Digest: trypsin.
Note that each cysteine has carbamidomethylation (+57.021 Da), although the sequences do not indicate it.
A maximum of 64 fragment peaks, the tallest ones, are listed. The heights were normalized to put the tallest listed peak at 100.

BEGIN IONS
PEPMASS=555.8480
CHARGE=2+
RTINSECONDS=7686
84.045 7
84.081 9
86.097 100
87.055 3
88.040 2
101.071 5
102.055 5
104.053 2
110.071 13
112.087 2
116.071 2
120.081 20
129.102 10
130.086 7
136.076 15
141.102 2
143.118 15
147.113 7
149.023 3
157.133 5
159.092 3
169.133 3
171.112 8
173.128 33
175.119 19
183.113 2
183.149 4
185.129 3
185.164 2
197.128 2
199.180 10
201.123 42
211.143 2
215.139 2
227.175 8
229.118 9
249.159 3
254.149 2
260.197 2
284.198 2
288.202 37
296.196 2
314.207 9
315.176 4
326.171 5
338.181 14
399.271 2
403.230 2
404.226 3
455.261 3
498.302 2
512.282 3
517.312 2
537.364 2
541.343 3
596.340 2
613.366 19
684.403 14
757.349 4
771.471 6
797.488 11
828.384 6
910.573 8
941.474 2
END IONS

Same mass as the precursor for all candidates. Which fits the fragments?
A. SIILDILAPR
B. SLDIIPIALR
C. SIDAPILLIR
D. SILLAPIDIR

Answer: D
The b and y ion matches total 6 for A, 4 for B, 4 for C and 9 for D.

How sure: 0.99
Marked peaks:
175.119 → y1
288.202 → y2
403.230 → y3
613.366 → y5
684.403 → y6
797.488 → y7
910.573 → y8
201.123 → b2
314.207 → b3
498.302 → y4-18
596.340 → y5-17
183.113 → b2-18
296.196 → b3-18
173.128 → a2
157.133 → internal-LA-28
183.149 → internal-PI-28
185.129 → internal-LA
199.180 → internal-IL-28
211.143 → internal-PI
227.175 → internal-IL
229.118 → internal-ID
326.171 → internal-PID
86.097 → imm L/I
88.040 → imm D
112.087 → imm R-17